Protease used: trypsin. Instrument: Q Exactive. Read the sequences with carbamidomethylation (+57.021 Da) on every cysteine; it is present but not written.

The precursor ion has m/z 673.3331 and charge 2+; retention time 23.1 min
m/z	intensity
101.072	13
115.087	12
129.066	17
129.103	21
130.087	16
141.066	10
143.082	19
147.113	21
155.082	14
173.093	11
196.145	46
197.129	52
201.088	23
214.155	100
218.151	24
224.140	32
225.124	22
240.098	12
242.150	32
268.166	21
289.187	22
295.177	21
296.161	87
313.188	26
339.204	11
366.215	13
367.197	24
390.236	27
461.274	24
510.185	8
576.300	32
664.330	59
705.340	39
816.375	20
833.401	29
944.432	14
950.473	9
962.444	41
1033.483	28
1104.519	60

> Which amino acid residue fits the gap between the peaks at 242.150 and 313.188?
Subtraction gives 71.038, which matches the residue mass of alanine (A) (71.037).

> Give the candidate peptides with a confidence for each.
QLAAEQEDATAAK
Estimated confidence: secure, 99%

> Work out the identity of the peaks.
147.113 (y1) | 218.151 (y2) | 289.187 (y3) | 390.236 (y4) | 461.274 (y5) | 576.300 (y6) | 705.340 (y7) | 833.401 (y8) | 962.444 (y9) | 1033.483 (y10) | 1104.519 (y11) | 242.150 (b2) | 313.188 (b3) | 129.103 (y1-H2O) | 130.087 (y1-NH3) | 816.375 (y8-NH3) | 944.432 (y9-H2O) | 224.140 (b2-H2O) | 225.124 (b2-NH3) | 295.177 (b3-H2O) | 296.161 (b3-NH3) | 366.215 (b4-H2O) | 367.197 (b4-NH3) | 101.072 (a1) | 214.155 (a2) | 664.330 (precursor-H2O++) | 115.087 (int AA-CO) | 143.082 (int AA) | 155.082 (int AT-H2O) | 173.093 (int AT) | 201.088 (int AE)

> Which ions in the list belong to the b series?
b2 and b3.